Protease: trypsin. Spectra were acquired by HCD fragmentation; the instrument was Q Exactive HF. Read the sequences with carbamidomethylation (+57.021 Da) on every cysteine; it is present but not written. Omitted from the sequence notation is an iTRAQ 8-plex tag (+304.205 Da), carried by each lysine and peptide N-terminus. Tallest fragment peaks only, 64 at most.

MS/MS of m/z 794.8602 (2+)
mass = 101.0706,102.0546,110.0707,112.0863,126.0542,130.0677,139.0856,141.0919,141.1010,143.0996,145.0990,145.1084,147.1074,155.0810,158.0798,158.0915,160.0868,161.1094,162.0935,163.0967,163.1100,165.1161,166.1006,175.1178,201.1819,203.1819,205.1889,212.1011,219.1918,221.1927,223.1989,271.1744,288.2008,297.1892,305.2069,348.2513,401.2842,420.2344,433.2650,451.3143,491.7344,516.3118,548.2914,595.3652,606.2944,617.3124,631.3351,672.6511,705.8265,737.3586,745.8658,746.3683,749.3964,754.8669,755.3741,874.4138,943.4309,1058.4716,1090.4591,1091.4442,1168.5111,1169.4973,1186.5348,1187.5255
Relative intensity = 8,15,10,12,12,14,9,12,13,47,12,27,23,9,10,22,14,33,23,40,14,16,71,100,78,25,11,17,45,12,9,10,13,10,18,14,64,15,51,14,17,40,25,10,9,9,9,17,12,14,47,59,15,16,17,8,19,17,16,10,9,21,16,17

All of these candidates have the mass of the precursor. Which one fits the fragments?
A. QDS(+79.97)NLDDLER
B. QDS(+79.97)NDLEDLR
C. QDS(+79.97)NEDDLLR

C, i.e. QDS(+79.97)NEDDLLR. Matched b and y ions by option: 4 for A, 5 for B and 8 for C.

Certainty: 99%
Fragment assignments: 101.0706 [imm. Q] | 102.0546 [imm. E] | 112.0863 [imm. R-NH3] | 158.0915 [y1-NH3] | 175.1178 [y1] | 271.1744 [y2-NH3] | 288.2008 [y2] | 401.2842 [y3] | 433.2650 [b1] | 516.3118 [y4] | 548.2914 [b2] | 617.3124 [b3-H3PO4] | 631.3351 [y5] | 745.8658 [precursor-H3PO4 2+] | 746.3683 [precursor-H3PO4 2+ isotope] | 874.4138 [y7] | 943.4309 [y8-H3PO4] | 1058.4716 [y9-H3PO4] | 1090.4591 [b7-H3PO4]